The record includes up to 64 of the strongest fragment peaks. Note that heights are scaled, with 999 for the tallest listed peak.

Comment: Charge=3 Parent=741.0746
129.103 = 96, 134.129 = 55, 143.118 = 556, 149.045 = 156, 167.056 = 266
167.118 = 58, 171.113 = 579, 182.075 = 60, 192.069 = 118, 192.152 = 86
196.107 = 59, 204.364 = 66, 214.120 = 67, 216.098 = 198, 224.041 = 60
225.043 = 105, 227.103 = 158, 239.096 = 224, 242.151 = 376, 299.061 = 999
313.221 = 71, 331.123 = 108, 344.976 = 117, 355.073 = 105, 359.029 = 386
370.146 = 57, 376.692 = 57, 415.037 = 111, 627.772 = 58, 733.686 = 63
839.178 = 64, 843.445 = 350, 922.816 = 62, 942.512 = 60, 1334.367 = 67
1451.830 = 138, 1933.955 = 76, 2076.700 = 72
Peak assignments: 171.11 b2, 143.12 a2, 242.15 b3, 843.45 y8, 1451.83 y14, 331.12 internal-NTD, 129.10 y1-H2O, 942.51 y9
Matches:
- GLAVNTDVPEIGIVPGELGDKK (prob. 60%)
- anything else (prob. 40%)
Observed mass: 2220.202 Da

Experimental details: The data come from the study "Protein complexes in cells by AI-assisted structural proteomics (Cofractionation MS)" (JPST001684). The analysed material came from Bacillus subtilis subsp. subtilis str. 168. Conditions of this sample: strain: 168. The digesting enzyme was trypsin. Measured on Q Exactive.